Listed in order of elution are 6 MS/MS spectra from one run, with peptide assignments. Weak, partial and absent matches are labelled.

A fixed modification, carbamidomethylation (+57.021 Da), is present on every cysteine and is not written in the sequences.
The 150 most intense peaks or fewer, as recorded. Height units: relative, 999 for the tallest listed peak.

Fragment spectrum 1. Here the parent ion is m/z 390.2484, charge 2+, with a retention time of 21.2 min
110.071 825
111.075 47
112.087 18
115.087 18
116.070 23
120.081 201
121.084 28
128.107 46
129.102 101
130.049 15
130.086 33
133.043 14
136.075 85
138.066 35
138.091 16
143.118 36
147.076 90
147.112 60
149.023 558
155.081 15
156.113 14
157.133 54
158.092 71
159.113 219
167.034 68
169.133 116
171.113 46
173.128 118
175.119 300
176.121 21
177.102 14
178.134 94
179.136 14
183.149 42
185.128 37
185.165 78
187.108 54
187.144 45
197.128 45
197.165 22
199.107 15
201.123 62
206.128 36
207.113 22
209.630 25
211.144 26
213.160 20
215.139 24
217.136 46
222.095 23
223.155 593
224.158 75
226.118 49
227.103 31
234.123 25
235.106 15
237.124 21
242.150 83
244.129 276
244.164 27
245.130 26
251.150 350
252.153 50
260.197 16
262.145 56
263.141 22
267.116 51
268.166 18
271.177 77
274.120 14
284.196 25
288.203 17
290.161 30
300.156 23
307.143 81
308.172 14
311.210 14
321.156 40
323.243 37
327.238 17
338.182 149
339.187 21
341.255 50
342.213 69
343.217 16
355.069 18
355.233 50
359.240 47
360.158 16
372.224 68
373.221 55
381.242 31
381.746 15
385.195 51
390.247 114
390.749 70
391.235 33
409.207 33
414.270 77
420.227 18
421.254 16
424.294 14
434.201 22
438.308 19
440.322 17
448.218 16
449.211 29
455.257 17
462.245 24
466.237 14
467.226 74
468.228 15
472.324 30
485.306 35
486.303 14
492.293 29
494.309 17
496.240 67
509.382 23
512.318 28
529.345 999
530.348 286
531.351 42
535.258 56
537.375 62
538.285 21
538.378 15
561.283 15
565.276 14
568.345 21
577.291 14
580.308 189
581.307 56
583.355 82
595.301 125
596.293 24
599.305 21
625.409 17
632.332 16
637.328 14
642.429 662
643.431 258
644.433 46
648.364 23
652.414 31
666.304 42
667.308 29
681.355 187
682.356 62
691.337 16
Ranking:
- HAVIALR (confidence 98%)
Modifications: none; Elemental formula: C35H62N12O8; Precursor error: +1.1 ppm; Source protein: ATP-sensitive inward rectifier potassium channel 11 (KCNJ11, Q14654)
Peak annotations:
Imm-H	110.071
Imm-H+i	111.075
Imm-R-NH3	112.087
y1-NH3	158.092
y1	175.119
y1+i	176.121
y2-NH3	271.177
AVI internal	284.196
y2	288.203
b3-H2O	290.161
b3	308.172
y3-NH3	342.213
y3-NH3+i	343.217
AVIA internal	355.233
y3	359.240
precursor-H2O²⁺	381.242
precursor-H2O²⁺+i	381.746
precursor²⁺	390.247
precursor²⁺+i	390.749
b4	421.254
y4	472.324
b5	492.293
y6	642.429
y6+i	643.431
y6+2i	644.433

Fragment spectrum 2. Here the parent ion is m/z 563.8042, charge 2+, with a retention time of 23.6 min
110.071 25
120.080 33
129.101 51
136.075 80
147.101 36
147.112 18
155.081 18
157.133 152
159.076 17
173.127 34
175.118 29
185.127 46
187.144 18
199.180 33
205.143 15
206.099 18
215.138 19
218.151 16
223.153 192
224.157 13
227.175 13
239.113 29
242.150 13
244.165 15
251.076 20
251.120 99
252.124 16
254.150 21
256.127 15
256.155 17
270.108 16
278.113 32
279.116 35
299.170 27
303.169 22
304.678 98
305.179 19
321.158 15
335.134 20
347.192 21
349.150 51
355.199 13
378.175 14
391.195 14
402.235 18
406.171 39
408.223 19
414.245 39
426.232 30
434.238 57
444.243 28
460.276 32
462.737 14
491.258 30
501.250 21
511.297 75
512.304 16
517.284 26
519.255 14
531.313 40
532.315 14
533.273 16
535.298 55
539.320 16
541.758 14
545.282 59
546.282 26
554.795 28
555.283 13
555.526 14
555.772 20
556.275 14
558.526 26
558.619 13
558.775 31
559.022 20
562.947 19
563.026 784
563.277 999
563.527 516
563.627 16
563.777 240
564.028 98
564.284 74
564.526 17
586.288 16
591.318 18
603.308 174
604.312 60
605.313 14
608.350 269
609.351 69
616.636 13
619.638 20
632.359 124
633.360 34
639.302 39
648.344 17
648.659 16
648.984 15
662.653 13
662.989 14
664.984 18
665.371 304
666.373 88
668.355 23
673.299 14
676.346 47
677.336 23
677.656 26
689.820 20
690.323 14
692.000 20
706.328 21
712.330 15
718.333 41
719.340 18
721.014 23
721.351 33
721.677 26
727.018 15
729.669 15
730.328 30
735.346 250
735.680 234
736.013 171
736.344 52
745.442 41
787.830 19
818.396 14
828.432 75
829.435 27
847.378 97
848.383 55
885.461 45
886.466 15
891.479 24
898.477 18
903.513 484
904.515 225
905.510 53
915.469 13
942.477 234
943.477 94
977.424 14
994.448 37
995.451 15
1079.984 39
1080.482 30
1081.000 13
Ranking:
- LANYAKYQR (confidence 95%)
Modifications: none; Elemental formula: C51H79N15O14; Precursor error: +0.7 ppm; Source protein: Ceramide synthase 5 (CERS5, Q8N5B7)
Peak annotations:
Imm-Y	136.075
a2	157.133
y1	175.118
b2	185.127
b3	299.170
b5	533.273
precursor-H2O²⁺	554.795
precursor-NH3²⁺	555.283
y5-NH3	648.344
y5	665.371
y5+i	666.373
y6	828.432
y6+i	829.435
y7	942.477
y7+i	943.477

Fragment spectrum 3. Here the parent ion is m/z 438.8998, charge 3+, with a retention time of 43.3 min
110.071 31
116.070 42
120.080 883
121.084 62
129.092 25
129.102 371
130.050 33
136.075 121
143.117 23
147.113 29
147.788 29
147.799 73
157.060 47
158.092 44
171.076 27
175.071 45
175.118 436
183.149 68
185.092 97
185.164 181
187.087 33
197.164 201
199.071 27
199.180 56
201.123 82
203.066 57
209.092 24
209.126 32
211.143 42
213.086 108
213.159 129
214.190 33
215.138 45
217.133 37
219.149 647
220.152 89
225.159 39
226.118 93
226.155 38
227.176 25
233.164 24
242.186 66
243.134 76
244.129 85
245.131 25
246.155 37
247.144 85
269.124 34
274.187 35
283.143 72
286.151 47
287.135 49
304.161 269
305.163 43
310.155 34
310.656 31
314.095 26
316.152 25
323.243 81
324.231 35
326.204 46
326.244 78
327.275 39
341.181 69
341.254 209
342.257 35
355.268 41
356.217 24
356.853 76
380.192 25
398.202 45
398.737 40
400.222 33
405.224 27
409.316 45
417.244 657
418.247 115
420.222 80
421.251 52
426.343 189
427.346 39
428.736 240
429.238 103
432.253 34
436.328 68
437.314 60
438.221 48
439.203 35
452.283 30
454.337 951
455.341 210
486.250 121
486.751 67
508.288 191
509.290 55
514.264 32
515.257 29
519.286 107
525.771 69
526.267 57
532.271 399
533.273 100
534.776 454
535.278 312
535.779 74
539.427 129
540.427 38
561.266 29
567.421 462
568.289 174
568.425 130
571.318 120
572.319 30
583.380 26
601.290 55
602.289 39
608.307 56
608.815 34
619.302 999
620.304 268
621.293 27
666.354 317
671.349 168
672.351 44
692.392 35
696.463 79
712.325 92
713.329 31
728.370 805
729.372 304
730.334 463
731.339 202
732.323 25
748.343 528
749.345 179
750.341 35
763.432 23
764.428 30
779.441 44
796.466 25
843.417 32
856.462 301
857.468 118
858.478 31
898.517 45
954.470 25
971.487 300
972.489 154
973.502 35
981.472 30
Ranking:
- VFPDKGYSFVR (confidence 99%)
Modifications: none; Elemental formula: C63H91N15O16; Precursor error: +0.6 ppm; Source protein: Cytotoxic granule associated RNA binding protein TIA1 (TIA1, P31483)
Peak annotations:
Imm-F	120.080
Imm-F+i	121.084
Imm-Y	136.075
y1-NH3	158.092
y1	175.118
a2	219.149
a2+i	220.152
b2	247.144
y2	274.187
PDK internal	341.181
y9³⁺	356.853
PDKG internal	398.202
y7-NH3²⁺	420.222
y3	421.251
y7²⁺	428.736
y7²⁺+i	429.238
y8²⁺	486.250
y8²⁺+i	486.751
y4	508.288
y4+i	509.290
y9-H2O²⁺	525.771
y9²⁺	534.776
y9²⁺+i	535.278
y9²⁺+2i	535.779
PDKGY internal	561.266
y10²⁺	608.307
y5	671.349
y5+i	672.351
y6	728.370
y6+i	729.372
y7	856.462
y7+i	857.468
y7+2i	858.478
y8-NH3	954.470
y8	971.487
y8+i	972.489

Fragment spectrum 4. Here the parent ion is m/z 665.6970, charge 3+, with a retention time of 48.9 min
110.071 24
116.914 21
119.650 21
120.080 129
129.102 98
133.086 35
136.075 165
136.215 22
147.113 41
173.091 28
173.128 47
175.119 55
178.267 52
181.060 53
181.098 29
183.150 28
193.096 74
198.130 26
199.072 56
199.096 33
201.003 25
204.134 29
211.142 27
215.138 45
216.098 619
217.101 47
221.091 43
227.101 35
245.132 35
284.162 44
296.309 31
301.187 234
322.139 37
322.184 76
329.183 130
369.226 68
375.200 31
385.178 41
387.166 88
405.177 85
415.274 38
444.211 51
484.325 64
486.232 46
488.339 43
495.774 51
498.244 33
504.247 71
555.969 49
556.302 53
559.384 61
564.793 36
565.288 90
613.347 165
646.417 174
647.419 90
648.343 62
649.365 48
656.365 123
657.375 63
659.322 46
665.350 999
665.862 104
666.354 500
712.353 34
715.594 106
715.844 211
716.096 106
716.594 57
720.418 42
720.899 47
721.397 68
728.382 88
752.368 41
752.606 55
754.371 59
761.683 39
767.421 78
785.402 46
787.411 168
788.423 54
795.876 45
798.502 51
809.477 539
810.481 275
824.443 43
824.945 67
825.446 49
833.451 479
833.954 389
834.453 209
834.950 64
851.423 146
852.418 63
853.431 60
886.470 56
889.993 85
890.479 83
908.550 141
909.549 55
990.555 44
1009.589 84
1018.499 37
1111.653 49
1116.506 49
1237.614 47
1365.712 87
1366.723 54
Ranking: unidentified

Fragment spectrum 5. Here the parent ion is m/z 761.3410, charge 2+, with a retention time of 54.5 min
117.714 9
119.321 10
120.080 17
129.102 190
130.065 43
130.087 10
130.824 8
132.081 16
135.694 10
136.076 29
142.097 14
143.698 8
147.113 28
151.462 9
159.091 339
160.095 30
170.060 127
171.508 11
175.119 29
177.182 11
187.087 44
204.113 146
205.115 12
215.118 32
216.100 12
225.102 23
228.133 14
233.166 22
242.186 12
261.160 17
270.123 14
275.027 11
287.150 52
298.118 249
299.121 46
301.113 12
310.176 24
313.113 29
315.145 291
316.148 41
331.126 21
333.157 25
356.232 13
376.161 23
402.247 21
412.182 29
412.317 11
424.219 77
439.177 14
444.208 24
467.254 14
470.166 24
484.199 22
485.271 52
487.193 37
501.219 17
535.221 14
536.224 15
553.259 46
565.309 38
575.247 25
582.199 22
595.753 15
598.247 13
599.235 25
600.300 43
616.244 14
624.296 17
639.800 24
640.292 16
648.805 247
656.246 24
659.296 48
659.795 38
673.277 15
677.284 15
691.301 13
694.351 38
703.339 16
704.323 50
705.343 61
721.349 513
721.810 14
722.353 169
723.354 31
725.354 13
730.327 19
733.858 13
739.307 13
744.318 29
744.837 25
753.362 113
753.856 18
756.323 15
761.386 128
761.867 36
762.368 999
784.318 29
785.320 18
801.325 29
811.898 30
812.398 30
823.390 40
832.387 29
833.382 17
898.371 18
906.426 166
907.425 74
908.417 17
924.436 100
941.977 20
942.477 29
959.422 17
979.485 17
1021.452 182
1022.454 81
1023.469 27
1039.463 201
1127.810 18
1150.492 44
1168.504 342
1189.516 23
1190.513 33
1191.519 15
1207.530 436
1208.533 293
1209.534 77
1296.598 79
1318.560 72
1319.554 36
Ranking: no peptide assigned

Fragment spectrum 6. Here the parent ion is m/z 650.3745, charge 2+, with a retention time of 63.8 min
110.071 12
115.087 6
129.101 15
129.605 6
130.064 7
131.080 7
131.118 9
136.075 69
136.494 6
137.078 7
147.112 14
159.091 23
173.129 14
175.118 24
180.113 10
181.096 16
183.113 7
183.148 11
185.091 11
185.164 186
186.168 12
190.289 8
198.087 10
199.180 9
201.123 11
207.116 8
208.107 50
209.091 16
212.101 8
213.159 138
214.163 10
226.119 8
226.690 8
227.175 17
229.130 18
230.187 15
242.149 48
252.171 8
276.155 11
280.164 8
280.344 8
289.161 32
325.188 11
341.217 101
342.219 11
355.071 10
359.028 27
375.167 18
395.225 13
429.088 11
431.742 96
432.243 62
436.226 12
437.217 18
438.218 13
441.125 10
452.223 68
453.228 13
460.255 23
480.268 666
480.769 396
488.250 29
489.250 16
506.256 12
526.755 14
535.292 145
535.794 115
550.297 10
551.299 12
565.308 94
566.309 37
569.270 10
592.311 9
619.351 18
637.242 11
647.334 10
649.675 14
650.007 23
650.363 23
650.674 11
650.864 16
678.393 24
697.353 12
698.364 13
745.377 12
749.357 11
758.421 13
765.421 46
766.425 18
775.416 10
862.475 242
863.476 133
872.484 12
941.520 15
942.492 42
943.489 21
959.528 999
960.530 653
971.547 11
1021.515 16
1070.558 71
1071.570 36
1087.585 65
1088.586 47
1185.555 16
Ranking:
- VLQPPSILYGGR (confidence 99%)
Modifications: none; Elemental formula: C60H98N16O16; Precursor error: -0.2 ppm; Source protein: Protein argonaute-2 (AGO2, Q9UKV8)
Peak annotations:
Imm-Y	136.075
Imm-Y+i	137.078
SI-CO internal	173.129
y1	175.118
SI-H2O internal	183.113
PS internal	185.091
a2	185.164
a2+i	186.168
IL-CO internal	199.180
SI internal	201.123
b2	213.159
b2+i	214.163
QP internal	226.119
IL internal	227.175
LQ internal	242.149
y3	289.161
b3	341.217
b3+i	342.219
PPSI internal	395.225
y8²⁺	431.742
y8²⁺+i	432.243
y4	452.223
y4+i	453.228
y9²⁺	480.268
y9²⁺+i	480.769
y10-H2O²⁺	535.292
y10-H2O²⁺+i	535.794
y5	565.308
y5+i	566.309
y6	678.393
y7	765.421
y7+i	766.425
y8	862.475
y8+i	863.476
y9-H2O	941.520
y9-NH3	942.492
y9-NH3+i	943.489
y9	959.528
y9+i	960.530
y10-NH3	1070.558
y10-NH3+i	1071.570
y10	1087.585
y10+i	1088.586

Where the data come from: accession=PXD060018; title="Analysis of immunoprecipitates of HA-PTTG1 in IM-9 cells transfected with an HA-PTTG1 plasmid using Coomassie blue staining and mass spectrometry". The analysed material came from Homo sapiens. The study identifies proteins interacting with PTTG1 in the myeloma cell line IM-9. Sample details: strain: IM-9; material: cells; genotype: overexpression of HA-PTTG1; treatment: anti-HA immunoprecipitation (bait HA-PTTG1); extract: anti-HA agarose immunoprecipitate, SDS-PAGE gel bands. Protein digestion was performed with trypsin. Measured on LTQ Orbitrap (HCD).